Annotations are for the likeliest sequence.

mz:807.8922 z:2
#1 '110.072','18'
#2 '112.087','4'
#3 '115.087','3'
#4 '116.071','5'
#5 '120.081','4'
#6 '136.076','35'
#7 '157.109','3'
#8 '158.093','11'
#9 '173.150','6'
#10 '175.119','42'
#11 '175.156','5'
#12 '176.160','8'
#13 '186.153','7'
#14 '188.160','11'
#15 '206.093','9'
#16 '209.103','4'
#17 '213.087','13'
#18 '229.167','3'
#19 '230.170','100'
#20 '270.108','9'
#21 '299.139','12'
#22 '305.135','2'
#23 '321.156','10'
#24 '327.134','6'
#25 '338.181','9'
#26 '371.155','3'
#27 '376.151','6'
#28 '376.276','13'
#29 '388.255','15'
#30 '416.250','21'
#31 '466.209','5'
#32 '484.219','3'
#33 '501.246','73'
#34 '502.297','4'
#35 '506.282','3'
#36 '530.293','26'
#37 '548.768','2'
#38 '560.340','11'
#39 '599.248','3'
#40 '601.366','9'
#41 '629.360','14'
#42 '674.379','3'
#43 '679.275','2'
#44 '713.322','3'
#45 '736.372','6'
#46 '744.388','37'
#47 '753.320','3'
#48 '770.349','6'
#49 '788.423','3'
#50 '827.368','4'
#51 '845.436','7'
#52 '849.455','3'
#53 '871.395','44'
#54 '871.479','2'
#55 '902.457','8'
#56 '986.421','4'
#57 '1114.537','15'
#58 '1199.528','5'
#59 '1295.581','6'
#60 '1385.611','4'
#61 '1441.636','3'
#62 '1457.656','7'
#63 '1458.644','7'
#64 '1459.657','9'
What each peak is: {"175.12": "y1", "338.18": "y2", "501.25": "y3", "713.32": "y5", "770.35": "y6", "871.40": "y7", "986.42": "y8", "1199.53": "y10", "416.25": "b1", "530.29": "b2", "629.36": "b3", "744.39": "b4", "845.44": "b5", "902.46": "b6", "1114.54": "b8", "157.11": "y1-H2O", "158.09": "y1-NH3", "321.16": "y2-NH3", "484.22": "y3-NH3", "599.25": "y4-NH3", "753.32": "y6-NH3", "388.26": "a1", "502.30": "a2", "601.37": "a3", "213.09": "int. PD", "270.11": "int. GPD", "299.14": "int. YY-CO", "327.13": "int. YY", "371.16": "int. DTGP", "376.15": "int. PDY", "112.09": "imm(R-NH3)", "136.08": "imm(Y)", "230.17": "cleaved tag"}
Proposed peptides: {"[+229.1629]-WNVDTGPDYYR": "99%"}
Elemental formula: C71[13C]4H104N17[15N]O22 | Precursor mass error: +1.3 ppm | Intensity explained: 76% | Bond coverage: 9 of 10 | From protein: Dual specificity phosphatase 29 (Dusp29, Q8BK84) | Organism: Mus musculus | Precursor neutral mass: 1613.770 Da | Order not fixed by the main ion series: P7-D8

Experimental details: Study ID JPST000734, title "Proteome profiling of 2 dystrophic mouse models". The specimen is from Mus musculus. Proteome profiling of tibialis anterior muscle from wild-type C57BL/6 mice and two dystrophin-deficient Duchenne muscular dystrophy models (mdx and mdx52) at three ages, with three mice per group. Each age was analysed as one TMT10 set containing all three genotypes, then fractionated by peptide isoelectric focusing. Recorded for this sample: strain: C57BL/6 background; material: tibialis anterior muscle; health: mixed: healthy and Duchenne muscular dystrophy models; multiplexed genotypes: wild type, mdx, mdx52 (3 mice each); fraction: IEF fraction 27. Cleaved with trypsin. Instrument and fragmentation method: Q Exactive, HCD.